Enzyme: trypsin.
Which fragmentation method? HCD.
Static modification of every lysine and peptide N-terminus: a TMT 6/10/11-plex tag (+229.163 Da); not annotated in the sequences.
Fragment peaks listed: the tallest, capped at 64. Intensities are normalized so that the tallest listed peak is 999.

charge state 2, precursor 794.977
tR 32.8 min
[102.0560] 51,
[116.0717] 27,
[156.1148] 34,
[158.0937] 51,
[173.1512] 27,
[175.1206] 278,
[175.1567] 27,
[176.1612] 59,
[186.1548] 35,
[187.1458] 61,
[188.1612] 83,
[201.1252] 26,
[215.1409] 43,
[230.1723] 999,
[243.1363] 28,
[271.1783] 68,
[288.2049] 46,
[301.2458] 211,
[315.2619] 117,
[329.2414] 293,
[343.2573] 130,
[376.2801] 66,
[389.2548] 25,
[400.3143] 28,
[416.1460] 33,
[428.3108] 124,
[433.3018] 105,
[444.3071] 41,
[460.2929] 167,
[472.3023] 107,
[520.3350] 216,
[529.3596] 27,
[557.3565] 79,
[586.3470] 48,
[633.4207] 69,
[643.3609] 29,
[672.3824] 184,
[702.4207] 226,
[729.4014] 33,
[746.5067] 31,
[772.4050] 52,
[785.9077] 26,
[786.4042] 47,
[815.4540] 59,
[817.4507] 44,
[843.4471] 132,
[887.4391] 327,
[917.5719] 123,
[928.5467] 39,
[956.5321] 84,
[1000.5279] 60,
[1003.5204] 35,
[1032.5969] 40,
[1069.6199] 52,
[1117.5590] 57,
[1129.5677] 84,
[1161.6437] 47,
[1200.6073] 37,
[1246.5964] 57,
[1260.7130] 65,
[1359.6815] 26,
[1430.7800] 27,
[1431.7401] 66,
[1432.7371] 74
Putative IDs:
1) VVEDGNLISGK - 99%
Modifications: only the fixed ones; Elemental formula: C64[13C]8H123N15[15N]2O22; Theoretical neutral mass: 1587.9238 Da; Explained intensity: 53%; Observed mass: 1587.939 Da; Order not fixed by the main ion series: none
Peak annotations:
[102.0560] 51 imm(E),
[116.0717] 27 unassigned,
[156.1148] 34 unassigned,
[158.0937] 51 unassigned,
[173.1512] 27 unassigned,
[175.1206] 278 unassigned,
[175.1567] 27 unassigned,
[176.1612] 59 unassigned,
[186.1548] 35 unassigned,
[187.1458] 61 unassigned,
[188.1612] 83 unassigned,
[201.1252] 26 unassigned,
[215.1409] 43 unassigned,
[230.1723] 999 whole tag,
[243.1363] 28 unassigned,
[271.1783] 68 unassigned,
[288.2049] 46 unassigned,
[301.2458] 211 a1,
[315.2619] 117 unassigned,
[329.2414] 293 b1,
[343.2573] 130 unassigned,
[376.2801] 66 y1,
[389.2548] 25 unassigned,
[400.3143] 28 a2,
[416.1460] 33 EDGN internal,
[428.3108] 124 b2,
[433.3018] 105 y2,
[444.3071] 41 unassigned,
[460.2929] 167 unassigned,
[472.3023] 107 unassigned,
[520.3350] 216 y3,
[529.3596] 27 a3,
[557.3565] 79 b3,
[586.3470] 48 unassigned,
[633.4207] 69 y4,
[643.3609] 29 unassigned,
[672.3824] 184 b4,
[702.4207] 226 unassigned,
[729.4014] 33 b5,
[746.5067] 31 y5,
[772.4050] 52 unassigned,
[785.9077] 26 unassigned,
[786.4042] 47 unassigned,
[815.4540] 59 a6,
[817.4507] 44 unassigned,
[843.4471] 132 b6,
[887.4391] 327 unassigned,
[917.5719] 123 y7,
[928.5467] 39 unassigned,
[956.5321] 84 b7,
[1000.5279] 60 unassigned,
[1003.5204] 35 unassigned,
[1032.5969] 40 y8,
[1069.6199] 52 b8,
[1117.5590] 57 unassigned,
[1129.5677] 84 unassigned,
[1161.6437] 47 y9,
[1200.6073] 37 unassigned,
[1246.5964] 57 unassigned,
[1260.7130] 65 y10,
[1359.6815] 26 unassigned,
[1430.7800] 27 unassigned,
[1431.7401] 66 unassigned,
[1432.7371] 74 unassigned
Probable second peptide in the scan: LENGEDLEATIR [z=2] - 175.1206 is y1; 288.2049 is y2; 389.2548 is y3; 460.2929 is y4; 472.3023 is b2; 586.3470 is b3; 702.4207 is y6; 817.4507 is y7; 887.4391 is b6; 1000.5279 is b7; 1003.5204 is y9; 1117.5590 is y10; 1129.5677 is b8; 1200.6073 is b9; 1246.5964 is y11